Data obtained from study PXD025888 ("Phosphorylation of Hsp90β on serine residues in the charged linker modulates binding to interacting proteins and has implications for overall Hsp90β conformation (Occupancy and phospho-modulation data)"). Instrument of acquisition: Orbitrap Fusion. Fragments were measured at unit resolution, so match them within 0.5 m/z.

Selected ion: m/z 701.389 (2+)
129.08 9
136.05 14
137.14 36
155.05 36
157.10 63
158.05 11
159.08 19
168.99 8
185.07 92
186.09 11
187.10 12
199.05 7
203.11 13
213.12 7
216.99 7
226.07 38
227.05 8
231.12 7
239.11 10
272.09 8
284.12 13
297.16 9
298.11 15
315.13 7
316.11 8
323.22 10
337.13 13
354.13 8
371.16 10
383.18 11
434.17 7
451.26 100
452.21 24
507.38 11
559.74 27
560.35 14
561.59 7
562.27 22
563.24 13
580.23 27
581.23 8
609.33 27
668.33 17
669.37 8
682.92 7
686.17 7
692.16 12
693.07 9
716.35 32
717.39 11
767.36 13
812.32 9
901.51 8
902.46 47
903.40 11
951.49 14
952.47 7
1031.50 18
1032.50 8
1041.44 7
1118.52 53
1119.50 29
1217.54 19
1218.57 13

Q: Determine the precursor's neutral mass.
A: Take the m/z, subtract 1.00728, multiply what remains by 2, and you get 1400.763 Da.

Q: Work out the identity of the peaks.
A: 137.14 y1-H2O, 155.05 y1, 157.10 a2, 159.08 imm. W, 185.07 b2, 226.07 y2, 284.12 b3, 337.13 y3-NH3, 354.13 y3, 371.16 b4, 434.17 y4-NH3, 451.26 y4, 452.21 y4 isotope, 507.38 y8-H2O^2+, 559.74 y9^2+, 562.27 y5-H2O, 580.23 y5, 581.23 y5 isotope, 609.33 y10^2+, 668.33 b6-H2O, 669.37 b6-H2O isotope, 686.17 b6, 692.16 prec-H2O^2+, 716.35 y6, 717.39 y6 isotope, 902.46 y7, 903.40 y7 isotope, 951.49 b8, 952.47 b8 isotope, 1031.50 y8, 1032.50 y8 isotope, 1118.52 y9, 1119.50 y9 isotope, 1217.54 y10, 1218.57 y10 isotope

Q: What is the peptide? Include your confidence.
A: ALVSEWK[Label:13C(6)15N(2)]EPQAK[Label:13C(6)15N(2)]
Match probability: 0.99

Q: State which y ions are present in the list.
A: y1, y2, y3, y4, y5, y6, y7, y8, y9 and y10.

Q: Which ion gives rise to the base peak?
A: The ion at m/z 451.26 is y4, corresponding to the last 4 residues (PQAK), charge 1+.

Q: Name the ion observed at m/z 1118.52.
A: The peak at m/z 1118.52 is assigned to y9, which represents the last 9 residues (SEWKEPQAK), charge 1+.

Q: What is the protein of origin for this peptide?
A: DNA damage-binding protein 1 (DDB1, Q16531), residues 485 to 496.